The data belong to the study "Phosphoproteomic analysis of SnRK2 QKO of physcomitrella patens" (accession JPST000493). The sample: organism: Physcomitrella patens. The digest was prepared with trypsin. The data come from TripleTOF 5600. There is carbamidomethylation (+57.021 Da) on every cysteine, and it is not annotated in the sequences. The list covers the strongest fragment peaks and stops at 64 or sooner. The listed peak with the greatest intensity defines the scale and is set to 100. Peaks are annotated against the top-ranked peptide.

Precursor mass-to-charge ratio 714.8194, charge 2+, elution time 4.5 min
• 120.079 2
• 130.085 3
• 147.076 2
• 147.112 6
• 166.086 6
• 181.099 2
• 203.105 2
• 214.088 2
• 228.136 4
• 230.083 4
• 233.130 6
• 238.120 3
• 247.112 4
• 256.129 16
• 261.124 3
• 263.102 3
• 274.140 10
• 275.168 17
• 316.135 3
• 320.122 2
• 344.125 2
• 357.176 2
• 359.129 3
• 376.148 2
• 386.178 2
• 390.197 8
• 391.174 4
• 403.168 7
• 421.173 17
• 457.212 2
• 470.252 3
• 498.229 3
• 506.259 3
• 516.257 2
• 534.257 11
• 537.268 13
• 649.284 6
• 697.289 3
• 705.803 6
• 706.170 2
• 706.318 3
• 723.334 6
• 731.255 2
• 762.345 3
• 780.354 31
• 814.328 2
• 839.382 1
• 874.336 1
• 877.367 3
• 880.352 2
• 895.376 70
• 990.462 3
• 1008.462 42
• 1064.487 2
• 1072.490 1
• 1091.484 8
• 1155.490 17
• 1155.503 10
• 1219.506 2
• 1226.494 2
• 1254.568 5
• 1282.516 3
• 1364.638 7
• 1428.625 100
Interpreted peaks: 147.112: y1, 275.168: y3, 390.197: y4, 537.268: y5, 723.334: y7, 780.354: y8, 895.376: y9, 1008.462: y10, 1155.503: y11, 1254.568: y12, 274.140: b3, 421.173: b4, 534.257: b5, 649.284: b6, 706.318: b7, 1282.516: b13, 130.085: y1-NH3, 762.345: y8-H2O, 877.367: y9-H2O, 990.462: y10-H2O, 256.129: b3-H2O, 357.176: b4-CH4SO, 403.168: b4-H2O, 516.257: b5-H2O, 147.076: a2, 705.803: p-H2O^2, 1428.625: p, 233.130: internal-M[+15.9949]I-CO, 247.112: internal-VM[+15.9949], 261.124: internal-M[+15.9949]I, 263.102: internal-FD, 320.122: internal-FDG, 120.079: imm. F
Peptide candidates: {"SSVM[+15.9949]IDGGEFDGAK": 0.99}
Modifications: oxidation on M4
Elemental formula: C59H93N15O24S
Matched intensity: 80%
Bonds covered: 10 of 13
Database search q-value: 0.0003
Precursor neutral mass: 1427.624 Da